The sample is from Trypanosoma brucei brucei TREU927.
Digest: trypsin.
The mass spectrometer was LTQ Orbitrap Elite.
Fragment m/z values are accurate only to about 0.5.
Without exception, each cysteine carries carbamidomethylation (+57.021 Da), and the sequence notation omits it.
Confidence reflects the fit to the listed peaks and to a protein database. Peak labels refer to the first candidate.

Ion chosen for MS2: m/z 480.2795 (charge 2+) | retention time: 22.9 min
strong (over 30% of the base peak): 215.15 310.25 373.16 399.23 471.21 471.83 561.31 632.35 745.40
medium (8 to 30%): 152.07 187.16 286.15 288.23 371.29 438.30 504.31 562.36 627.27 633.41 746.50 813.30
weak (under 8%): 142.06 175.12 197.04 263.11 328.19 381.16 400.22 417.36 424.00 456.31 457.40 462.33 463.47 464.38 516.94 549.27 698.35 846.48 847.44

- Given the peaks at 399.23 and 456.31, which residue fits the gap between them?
  The two peaks differ by 57.08; this matches glycine (G), residue mass 57.02.

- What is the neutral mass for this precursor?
  The value is 958.544 Da, the product of (m/z − 1.00728) and 2.

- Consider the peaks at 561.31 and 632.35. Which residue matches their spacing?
  The gap comes to 71.04. The residue that fits is alanine (A), residue mass 71.04.

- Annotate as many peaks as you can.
    175.12 y1
  187.16 a2
  197.04 b2-H2O
  215.15 b2
  288.23 y2
  310.25 b3-H2O
  328.19 b3
  371.29 a4
  373.16 y7²⁺
  381.16 b4-H2O
  399.23 b4
  417.36 y3
  438.30 b5-H2O
  456.31 b5
  471.21 precursor-H2O²⁺
  504.31 y4
  561.31 y5
  562.36 y5+i
  632.35 y6
  633.41 y6+i
  745.40 y7
  746.50 y7+i
  846.48 y8

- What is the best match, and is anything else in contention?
  LTIAGSEIR (secure, 99%)

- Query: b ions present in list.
  b2, b3, b4 and b5.

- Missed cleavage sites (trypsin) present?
  No missed sites.